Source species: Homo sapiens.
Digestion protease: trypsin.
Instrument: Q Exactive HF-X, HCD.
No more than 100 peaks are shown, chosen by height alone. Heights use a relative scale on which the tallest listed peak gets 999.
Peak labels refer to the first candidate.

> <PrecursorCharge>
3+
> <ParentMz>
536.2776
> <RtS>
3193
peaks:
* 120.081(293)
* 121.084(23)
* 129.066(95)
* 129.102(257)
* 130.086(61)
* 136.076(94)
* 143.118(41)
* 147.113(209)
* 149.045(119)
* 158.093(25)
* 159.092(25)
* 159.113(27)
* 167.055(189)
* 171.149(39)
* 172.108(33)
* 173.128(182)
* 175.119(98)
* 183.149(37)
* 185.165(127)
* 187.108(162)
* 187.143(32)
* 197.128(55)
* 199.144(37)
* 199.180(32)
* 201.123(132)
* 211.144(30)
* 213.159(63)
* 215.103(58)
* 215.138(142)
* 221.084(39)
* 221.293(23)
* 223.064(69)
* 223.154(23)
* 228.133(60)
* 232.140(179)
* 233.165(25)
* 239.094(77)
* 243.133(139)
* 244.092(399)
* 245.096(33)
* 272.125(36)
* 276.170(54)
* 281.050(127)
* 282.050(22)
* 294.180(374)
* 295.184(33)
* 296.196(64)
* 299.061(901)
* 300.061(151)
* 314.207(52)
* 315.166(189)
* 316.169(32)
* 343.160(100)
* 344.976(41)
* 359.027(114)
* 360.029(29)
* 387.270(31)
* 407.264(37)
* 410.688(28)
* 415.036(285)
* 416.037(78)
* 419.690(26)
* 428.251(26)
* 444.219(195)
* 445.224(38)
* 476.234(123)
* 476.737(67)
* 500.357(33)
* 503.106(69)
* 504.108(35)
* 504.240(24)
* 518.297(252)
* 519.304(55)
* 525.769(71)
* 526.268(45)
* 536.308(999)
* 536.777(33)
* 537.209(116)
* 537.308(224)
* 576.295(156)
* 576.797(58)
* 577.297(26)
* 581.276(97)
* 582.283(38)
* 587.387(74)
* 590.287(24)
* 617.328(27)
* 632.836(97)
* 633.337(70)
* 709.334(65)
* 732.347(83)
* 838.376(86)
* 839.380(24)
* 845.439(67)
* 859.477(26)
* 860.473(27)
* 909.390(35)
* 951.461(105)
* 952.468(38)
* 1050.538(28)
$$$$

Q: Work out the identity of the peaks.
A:
| m/z | ion |
|---|---|
| 175.12 | y1 |
| 232.14 | y2 |
| 444.22 | y4 |
| 581.28 | y5 |
| 709.33 | y6 |
| 838.38 | y7 |
| 419.69 | y7^2+ |
| 951.46 | y8 |
| 476.23 | y8^2+ |
| 1050.54 | y9 |
| 525.77 | y9^2+ |
| 576.30 | y10^2+ |
| 632.84 | y11^2+ |
| 129.07 | b2 |
| 244.09 | b3 |
| 343.16 | b4 |
| 158.09 | y1-17 |
| 410.69 | y7-18^2+ |
| 315.17 | a4 |
| 272.13 | GDV internal |
| 296.20 | VIT-18 internal |
| 314.21 | VIT internal |
| 245.10 | b3 13C |
| 316.17 | a4 13C |
| 445.22 | y4 13C |
| 476.74 | y8^2+ 13C |
| 526.27 | y9^2+ 13C |
| 576.80 | y10^2+ 13C |
| 577.30 | y10^2+ 13C2 |
| 582.28 | y5 13C |
| 633.34 | y11^2+ 13C |
| 839.38 | y7 13C |
| 952.47 | y8 13C |

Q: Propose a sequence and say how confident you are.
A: AGDVITVLEQHPDGR
Confidence: 99%
Further peaks fit a co-eluting peptide: GGIIDLEAER, 2+, precursor 536.79. Ions: b3 228.13, y4 504.24, y5 617.33, y6 732.35, y7 845.44